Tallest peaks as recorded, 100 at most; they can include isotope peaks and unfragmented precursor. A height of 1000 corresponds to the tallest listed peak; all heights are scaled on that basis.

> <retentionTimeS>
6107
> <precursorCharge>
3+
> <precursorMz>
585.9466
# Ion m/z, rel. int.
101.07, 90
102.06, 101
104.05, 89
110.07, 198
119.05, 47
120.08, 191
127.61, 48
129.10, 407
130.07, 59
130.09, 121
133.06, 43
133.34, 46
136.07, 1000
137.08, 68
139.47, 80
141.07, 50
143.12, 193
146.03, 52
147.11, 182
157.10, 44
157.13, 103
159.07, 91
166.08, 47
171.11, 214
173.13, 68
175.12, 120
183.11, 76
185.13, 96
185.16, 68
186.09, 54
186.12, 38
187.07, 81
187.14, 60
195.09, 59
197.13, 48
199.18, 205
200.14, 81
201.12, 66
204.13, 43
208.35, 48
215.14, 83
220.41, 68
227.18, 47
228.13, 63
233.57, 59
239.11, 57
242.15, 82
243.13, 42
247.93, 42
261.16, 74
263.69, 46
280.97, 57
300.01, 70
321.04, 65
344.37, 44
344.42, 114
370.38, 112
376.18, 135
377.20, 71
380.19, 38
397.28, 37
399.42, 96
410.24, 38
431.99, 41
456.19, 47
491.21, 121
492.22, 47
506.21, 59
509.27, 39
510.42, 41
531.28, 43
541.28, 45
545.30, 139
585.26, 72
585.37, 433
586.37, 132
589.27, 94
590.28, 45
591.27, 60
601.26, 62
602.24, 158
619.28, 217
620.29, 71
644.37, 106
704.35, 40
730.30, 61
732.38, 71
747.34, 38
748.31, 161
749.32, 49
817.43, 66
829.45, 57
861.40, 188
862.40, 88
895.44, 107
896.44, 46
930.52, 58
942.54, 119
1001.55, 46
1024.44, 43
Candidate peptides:
1) IC(cys)IVALYLEQDDGGK [good, 85%]
Mods: cysteinylation on C2
Precursor mass error: -2.2 ppm
Bond coverage: 8 of 14
Observed mass: 1754.818 Da
Stretches of unproven order: I1-L6, E9-Q10
Labelled peaks:
136.07 imm. Y
129.10 y(1)-H2O
861.40 y(8)
147.11 y(1)
748.31 y(7)
602.24 y(6)-NH3
376.18 y(4)
130.09 y(1)-NH3
491.21 y(5)
895.44 b(7)
102.06 imm. E
101.07 imm. Q
862.40 y(8) M+1
261.16 y(3)
732.38 b(6)
137.08 imm. Y M+1
601.26 y(6)-H2O
730.30 y(7)-H2O
506.21 internal-C(cys)IVA
204.13 y(2)
1024.44 y(9)
186.12 y(2)-H2O
397.28 internal-IVAL

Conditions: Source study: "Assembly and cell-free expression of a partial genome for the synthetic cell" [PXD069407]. Sample details: material: cell-free expression reaction (PURE system); time: 16 h at 37 °C; extract: tryptic digest. Proteolytic enzyme: trypsin. Measurements were performed with Q Exactive as the instrument.